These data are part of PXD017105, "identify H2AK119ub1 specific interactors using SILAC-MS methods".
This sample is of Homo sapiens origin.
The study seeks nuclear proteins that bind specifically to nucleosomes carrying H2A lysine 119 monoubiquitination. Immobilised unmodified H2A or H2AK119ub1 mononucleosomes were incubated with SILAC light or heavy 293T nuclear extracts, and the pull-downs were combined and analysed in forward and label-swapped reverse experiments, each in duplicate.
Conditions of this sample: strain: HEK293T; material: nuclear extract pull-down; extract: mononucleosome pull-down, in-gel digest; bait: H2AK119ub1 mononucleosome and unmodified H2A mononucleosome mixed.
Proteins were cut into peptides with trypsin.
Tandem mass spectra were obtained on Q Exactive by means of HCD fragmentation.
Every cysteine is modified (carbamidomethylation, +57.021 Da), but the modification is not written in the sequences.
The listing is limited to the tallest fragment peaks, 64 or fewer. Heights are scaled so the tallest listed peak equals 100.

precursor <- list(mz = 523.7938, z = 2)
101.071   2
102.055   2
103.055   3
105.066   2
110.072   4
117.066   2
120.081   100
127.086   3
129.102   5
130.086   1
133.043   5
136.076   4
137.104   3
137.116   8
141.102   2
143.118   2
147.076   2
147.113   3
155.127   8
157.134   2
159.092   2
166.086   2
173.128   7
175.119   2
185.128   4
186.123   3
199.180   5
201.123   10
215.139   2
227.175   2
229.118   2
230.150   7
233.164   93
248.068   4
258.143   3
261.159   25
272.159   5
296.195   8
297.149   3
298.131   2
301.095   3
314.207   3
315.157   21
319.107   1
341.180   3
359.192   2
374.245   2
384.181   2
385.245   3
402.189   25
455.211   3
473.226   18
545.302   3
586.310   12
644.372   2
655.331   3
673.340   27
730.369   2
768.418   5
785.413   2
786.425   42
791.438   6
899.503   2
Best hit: FILSLASCK(+8) [firm, 99%]
Mods: a heavy SILAC label on K9 | Theoretical neutral mass: 1045.5722 Da | Precursor mass error: +0.9 ppm | Intensity explained: 86% | Bonds covered: 8 of 8 | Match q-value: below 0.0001
Assigned peaks: 155.127: y1, 315.157: y2, 402.189: y3, 473.226: y4, 586.310: y5, 673.340: y6, 786.425: y7, 899.503: y8, 261.159: b2, 374.245: b3, 137.116: y1-H2O, 297.149: y2-H2O, 298.131: y2-NH3, 384.181: y3-H2O, 455.211: y4-H2O, 655.331: y6-H2O, 768.418: y7-H2O, 233.164: a2, 157.134: internal-LA-CO, 173.128: internal-LS-CO, 185.128: internal-LA, 199.180: internal-IL-CO, 201.123: internal-LS, 227.175: internal-IL, 248.068: internal-SC, 272.159: internal-SLA, 296.195: internal-ILS-H2O, 301.095: internal-ASC-H2O, 314.207: internal-ILS, 319.107: internal-ASC, 359.192: internal-SLAS, 385.245: internal-LSLA, 120.081: imm F, 133.043: imm C(cam)